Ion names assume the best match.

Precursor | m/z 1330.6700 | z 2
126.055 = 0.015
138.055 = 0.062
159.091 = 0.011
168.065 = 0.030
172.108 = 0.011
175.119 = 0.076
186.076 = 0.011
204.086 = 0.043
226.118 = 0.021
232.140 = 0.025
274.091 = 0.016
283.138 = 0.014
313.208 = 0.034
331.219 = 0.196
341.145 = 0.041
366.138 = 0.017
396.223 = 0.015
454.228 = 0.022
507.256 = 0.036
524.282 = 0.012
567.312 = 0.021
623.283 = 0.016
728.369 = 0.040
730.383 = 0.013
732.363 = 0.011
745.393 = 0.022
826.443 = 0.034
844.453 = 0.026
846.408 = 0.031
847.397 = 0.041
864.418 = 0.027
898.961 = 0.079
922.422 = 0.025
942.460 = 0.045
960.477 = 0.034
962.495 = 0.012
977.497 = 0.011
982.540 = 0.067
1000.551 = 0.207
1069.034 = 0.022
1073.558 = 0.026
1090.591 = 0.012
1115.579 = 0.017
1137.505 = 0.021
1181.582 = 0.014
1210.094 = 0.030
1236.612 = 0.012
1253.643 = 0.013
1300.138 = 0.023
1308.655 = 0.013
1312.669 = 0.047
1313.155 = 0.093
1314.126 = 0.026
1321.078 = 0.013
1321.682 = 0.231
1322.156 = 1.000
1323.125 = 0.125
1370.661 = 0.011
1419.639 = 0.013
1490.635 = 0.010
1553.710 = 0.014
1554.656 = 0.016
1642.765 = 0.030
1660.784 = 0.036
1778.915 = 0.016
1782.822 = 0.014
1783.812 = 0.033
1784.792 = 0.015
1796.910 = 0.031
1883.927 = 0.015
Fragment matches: 175.119 [y(1)] | 226.118 [int. PQ] | 283.138 [int. GPQ] | 313.208 [y(2)-H2O] | 331.219 [y(2)] | 341.145 [int. PQD] | 396.223 [b(4)] | 454.228 [int. PQDI] | 507.256 [b(5)-NH3] | 524.282 [b(5)] | 567.312 [int. PQDII] | 728.369 [y(6)-NH3] | 732.363 [b(7)-NH3] | 745.393 [y(6)] | 826.443 [y(7)-H2O] | 844.453 [y(7)] | 846.408 [b(8)-H2O] | 847.397 [b(8)-NH3] | 864.418 [b(8)] | 898.961 [y(15)++] | 960.477 [b(9)-NH3] | 977.497 [b(9)] | 982.540 [y(9)-H2O] | 1000.551 [y(9)] | 1069.034 [y(18)++] | 1073.558 [b(10)-NH3] | 1090.591 [b(10)] | 1115.579 [y(10)] | 1181.582 [y(20)++] | 1210.094 [y(21)++] | 1236.612 [b(11)-NH3] | 1253.643 [b(11)] | 1322.156 [prec-NH3++] | 1553.710 [y(13)-NH3] | 1642.765 [b(14)-H2O] | 1660.784 [b(14)] | 1778.915 [y(15)-H2O] | 1796.910 [y(15)]
First choice: QLGPQPQDIIYYEDGVVPTTDRR
Confidence: firm, 99%
Modified residues: none
Monoisotopic mass: 2659.3242 Da
Precursor mass error: +0.5 ppm
Intensity explained: 69%
Species: Homo sapiens
Neutral mass: 2659.325 Da
Order not shown by the fragments: Q1-L2, P6-D8, Y12-E13, G15-V16, P18-D21

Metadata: Sample from Homo sapiens. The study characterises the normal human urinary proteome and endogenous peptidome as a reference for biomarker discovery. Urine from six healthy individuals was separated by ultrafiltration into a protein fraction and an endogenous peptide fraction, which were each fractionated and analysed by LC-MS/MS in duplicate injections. Fragment ions were generated by HCD.